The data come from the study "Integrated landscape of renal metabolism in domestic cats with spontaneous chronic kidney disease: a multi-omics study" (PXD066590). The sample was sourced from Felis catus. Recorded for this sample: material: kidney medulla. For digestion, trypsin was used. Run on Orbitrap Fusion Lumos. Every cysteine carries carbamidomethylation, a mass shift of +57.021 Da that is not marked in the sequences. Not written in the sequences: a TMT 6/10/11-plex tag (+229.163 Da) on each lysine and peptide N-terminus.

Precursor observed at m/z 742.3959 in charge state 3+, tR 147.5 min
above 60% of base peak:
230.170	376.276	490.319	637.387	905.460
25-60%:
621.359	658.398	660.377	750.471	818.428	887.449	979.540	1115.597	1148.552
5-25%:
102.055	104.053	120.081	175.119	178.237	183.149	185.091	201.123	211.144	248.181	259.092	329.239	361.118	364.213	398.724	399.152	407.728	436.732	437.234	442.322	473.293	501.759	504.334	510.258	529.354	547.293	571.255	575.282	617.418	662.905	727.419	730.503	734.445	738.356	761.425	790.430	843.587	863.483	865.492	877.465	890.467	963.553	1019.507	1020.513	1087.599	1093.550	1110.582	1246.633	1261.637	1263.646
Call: VLSECSPLMNDIFNK
Confidence: 0.99
Alternatives: -
Theoretical neutral mass: 2224.1638 Da; Explained intensity: 64%; Cleavages seen: 13 of 14; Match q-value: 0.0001; Protein: Coatomer subunit beta (COPB1, A0ABI7YNT6); Residues: 619-633; Organism: Felis catus; Observed mass: 2224.166 Da; Residues the ladder does not order: P7-L8
Fragment annotation: y3 = 637.387; y2 = 490.319; b6 = 905.460; tag ion = 230.170; y1 = 376.276; b8 = 1115.597; b6-H2O = 887.449; b5 = 818.428; y6 = 979.540; y4 = 750.471; b4 = 658.398; y5 = 865.492; b2 = 442.322; imm(F) = 120.081; a6 = 877.465; internal PL-CO = 183.149; a8 = 1087.599; b1 = 329.239; b3 = 529.354; internal MND = 361.118; imm(E) = 102.055; internal PLMND = 571.255; imm(M) = 104.053; y7 = 1110.582; a5 = 790.430; internal PL = 211.144; y7-NH3 = 1093.550; internal SP = 185.091; b9 = 1246.633; internal LS = 201.123; y2-NH3 = 473.293